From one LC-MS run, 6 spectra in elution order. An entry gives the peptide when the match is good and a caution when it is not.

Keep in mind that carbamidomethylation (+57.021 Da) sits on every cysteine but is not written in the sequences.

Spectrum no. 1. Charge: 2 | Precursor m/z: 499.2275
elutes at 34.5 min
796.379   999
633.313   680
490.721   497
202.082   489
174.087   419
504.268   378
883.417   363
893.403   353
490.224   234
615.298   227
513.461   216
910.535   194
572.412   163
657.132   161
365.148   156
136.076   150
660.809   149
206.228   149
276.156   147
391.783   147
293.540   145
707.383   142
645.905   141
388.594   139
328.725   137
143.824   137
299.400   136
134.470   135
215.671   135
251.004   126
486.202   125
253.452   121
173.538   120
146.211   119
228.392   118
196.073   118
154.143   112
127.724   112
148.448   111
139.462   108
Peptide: NSYEKEK[Succinyl]
How sure: toss-up, 55%
Competing matches: NSYEK[Succinyl]EK [long shot, 35%]
Same sequence; the site is what is uncertain.
Explained peaks (top candidate): 136.076 [imm. Y], 174.087 [a2], 202.082 [b2], 365.148 [b3], 490.224 [p-H2O^2], 490.721 [p-NH3^2], 504.268 [y3], 615.298 [y4-H2O], 633.313 [y4], 796.379 [y5], 883.417 [y6]

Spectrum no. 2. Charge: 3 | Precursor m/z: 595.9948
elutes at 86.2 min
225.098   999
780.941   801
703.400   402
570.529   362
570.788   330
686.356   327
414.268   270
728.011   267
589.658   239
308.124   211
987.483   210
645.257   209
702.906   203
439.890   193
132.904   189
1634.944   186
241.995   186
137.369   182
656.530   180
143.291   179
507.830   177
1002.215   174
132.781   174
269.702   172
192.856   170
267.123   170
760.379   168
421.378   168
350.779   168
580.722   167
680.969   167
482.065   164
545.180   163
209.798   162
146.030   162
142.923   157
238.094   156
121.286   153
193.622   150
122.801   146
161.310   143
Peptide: no confident match

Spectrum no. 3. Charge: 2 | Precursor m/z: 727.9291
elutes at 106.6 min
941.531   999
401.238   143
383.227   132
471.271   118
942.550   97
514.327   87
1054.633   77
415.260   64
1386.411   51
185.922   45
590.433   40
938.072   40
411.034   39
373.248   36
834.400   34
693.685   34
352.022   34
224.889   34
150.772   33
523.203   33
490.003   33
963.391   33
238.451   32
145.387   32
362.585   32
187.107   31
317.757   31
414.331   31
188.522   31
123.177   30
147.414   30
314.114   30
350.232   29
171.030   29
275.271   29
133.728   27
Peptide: VSTLIPPKVVSSK[Succinyl]
How sure: long shot, 30%
Competing matches: VSTLIPPK[Succinyl]VVSSK [long shot, 5%]
Same sequence; the site is what is uncertain.
Explained peaks (top candidate): 187.107 [b2], 373.248 [a4], 383.227 [b4-H2O], 401.238 [b4], 415.260 [internal STLI], 471.271 [y8^2], 514.327 [b5], 941.531 [y8], 1054.633 [y9]

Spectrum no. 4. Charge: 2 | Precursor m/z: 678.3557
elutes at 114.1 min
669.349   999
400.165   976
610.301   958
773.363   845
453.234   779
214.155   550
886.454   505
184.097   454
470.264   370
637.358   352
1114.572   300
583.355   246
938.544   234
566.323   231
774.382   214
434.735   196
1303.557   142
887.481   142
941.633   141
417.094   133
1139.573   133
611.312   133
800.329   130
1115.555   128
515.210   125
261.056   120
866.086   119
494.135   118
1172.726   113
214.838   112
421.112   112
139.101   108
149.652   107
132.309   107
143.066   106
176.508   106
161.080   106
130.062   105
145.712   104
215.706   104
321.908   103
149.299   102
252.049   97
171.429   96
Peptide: QLK[Succinyl]IYPLPHM[Oxidation]
How sure: very likely, 90%
Explained peaks: 214.155 [a2], 400.165 [y3], 453.234 [b3-NH3], 470.264 [b3], 566.323 [b4-NH3], 583.355 [b4], 610.301 [y5], 669.349 [p-H2O^2], 773.363 [y6], 886.454 [y7], 938.544 [b7-H2O], 1114.572 [y8]

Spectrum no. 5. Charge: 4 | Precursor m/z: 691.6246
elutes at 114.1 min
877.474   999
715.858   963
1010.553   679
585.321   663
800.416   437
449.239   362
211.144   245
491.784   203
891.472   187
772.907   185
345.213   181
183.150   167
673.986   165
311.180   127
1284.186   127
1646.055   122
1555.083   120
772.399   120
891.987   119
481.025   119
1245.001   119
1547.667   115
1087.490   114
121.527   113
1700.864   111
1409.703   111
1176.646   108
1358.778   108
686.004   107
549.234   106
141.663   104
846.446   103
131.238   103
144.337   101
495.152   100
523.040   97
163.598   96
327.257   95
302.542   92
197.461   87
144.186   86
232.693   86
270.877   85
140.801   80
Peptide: AGVDVTKEPIPIIPTVHYNM[Oxidation]GGIPTK
How sure: toss-up, 60%
Explained peaks: 183.150 [internal PI-CO], 211.144 [internal PI], 345.213 [y3], 449.239 [b9^2], 585.321 [y16^3], 715.858 [y13^2], 772.399 [y14^2], 772.907 [y14^2 M+1], 800.416 [b8], 877.474 [y16^2], 1010.553 [b10]

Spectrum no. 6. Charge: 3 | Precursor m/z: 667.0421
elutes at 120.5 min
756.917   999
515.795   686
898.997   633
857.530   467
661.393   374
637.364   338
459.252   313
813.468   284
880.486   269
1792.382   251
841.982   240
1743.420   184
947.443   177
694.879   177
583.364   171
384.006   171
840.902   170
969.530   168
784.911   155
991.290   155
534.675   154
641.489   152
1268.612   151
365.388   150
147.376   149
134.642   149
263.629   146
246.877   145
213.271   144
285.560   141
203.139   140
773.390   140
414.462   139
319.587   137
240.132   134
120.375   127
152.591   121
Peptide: HGRLPENLLPLQSGIGNIA
How sure: very likely, 90%
Explained peaks: 203.139 [y2], 459.252 [b8^2], 515.795 [b9^2], 756.917 [b14^2], 813.468 [b15^2], 841.982 [b16^2], 898.997 [b17^2], 969.530 [y10]

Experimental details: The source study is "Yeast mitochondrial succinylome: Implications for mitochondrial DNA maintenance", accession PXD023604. The sample was obtained from Saccharomyces cerevisiae. Mitoplast proteins acetone-precipitated, reduced, alkylated, trypsin-digested, oxidised with H2O2, C18 SPE; 5% kept for protein background, 95% enriched with anti-succinyllysine antibody resin; LC-MS/MS on LTQ Orbitrap Elite. Conditions of this sample: material: mitochondria (mitoplasts); genotype: wild type; extract: anti-succinyllysine enrichment. The enzyme used for digestion was trypsin. The instrument was LTQ Orbitrap Elite, and the fragmentation method was HCD.